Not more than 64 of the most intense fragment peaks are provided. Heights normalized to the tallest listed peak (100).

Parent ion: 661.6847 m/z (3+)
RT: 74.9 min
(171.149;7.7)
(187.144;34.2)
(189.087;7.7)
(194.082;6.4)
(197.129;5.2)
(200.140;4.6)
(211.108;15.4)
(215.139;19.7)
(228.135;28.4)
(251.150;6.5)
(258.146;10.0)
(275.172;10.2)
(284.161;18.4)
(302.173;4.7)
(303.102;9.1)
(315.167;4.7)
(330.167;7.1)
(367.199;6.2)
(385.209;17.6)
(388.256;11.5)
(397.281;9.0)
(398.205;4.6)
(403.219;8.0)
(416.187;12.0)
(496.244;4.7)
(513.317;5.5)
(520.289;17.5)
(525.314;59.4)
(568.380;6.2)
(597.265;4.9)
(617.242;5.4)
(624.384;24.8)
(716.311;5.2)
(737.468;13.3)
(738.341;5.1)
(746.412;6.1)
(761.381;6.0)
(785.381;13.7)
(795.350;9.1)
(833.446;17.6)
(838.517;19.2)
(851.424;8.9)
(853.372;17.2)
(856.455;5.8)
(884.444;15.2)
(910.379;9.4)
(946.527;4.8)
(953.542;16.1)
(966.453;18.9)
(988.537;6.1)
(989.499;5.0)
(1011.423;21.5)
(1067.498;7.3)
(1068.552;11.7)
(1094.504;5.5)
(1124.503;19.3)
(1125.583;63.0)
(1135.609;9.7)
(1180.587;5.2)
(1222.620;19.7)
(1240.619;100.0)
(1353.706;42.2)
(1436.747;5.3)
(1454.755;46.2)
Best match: VQSTITLDGDDTLVHIQK
How sure: high
Intensity explained: 64%; Backbone bonds with an ion: 13 of 17; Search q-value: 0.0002
What each peak is: int(TI-CO) (187.14); int(ST) (189.09); int(TI-H2O) (197.13); a2 (200.14); b2-NH3 (211.11); int(TI) (215.14); b2 (228.14); int(HI) (251.15); y2-NH3 (258.15); y2 (275.17); int(STI-H2O) (284.16); int(STI) (302.17); b3 (315.17); int(TLD) (330.17); y3 (388.26); b4-H2O (398.21); int(STIT) (403.22); y4 (525.31); y5 (624.38); y6 (737.47); y7 (838.52); y8 (953.54); y10 (1125.58); y11-H2O (1222.62); y11 (1240.62); y12 (1353.71); y13-H2O (1436.75); y13 (1454.76)

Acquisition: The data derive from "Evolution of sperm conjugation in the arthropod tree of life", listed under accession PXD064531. The sample: organism: Cuerna striata; material: spermatostyles (pooled from several males); extract: SDS-PAGE gel slice, in-gel tryptic digest; fraction: gel slice 3. Digestion was done with trypsin. Instrument of acquisition: Orbitrap Fusion Lumos.